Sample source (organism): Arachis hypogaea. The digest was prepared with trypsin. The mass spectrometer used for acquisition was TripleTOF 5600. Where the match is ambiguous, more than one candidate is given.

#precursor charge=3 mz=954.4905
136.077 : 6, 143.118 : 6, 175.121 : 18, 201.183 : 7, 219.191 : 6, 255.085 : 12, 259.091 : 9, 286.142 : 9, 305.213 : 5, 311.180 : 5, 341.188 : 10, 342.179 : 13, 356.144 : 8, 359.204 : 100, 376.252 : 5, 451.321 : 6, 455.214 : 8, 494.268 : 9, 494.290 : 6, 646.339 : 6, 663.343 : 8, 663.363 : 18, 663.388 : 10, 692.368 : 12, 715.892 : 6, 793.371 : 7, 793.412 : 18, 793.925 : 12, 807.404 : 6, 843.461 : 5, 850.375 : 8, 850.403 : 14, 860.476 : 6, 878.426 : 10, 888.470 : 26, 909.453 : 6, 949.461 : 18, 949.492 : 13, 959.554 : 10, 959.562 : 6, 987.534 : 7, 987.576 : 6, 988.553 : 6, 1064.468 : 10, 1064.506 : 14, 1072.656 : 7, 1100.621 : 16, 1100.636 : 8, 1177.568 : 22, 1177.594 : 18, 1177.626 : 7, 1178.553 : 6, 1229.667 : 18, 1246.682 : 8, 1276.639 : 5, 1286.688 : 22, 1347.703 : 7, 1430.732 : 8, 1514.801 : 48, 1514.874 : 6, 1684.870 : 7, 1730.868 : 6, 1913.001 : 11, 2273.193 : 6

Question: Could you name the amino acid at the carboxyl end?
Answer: It is arginine (R).

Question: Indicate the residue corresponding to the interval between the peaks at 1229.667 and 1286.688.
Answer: Taking the difference yields 57.021, in agreement with glycine (G), residue mass 57.021.

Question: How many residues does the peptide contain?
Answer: Length: 24 residues.

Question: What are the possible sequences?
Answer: [iTRAQ8plex]-SRDPQVLEGLDAVLDVGGVYDPSR [99%]

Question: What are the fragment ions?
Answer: {"imm Y": 136.08, "y1": 175.12, "y3-18": 341.19, "y3-17": 342.18, "y3": 359.20, "b6^2+": 494.27, "b3-17": 646.34, "b3": 663.36, "y7": 793.37, "b12^2+": 793.41, "y8": 850.40, "a5": 860.48, "b5": 888.47, "y9": 949.46, "a6": 959.55, "b6": 987.53, "y10": 1064.51, "b7": 1100.64, "y11": 1177.59, "b8": 1229.67, "y12": 1276.64, "b9": 1286.69, "y13": 1347.70, "b11": 1514.80, "b13": 1684.87, "b15": 1913.00}

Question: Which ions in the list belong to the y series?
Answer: y1, y3, y7, y8, y9, y10, y11, y12 and y13.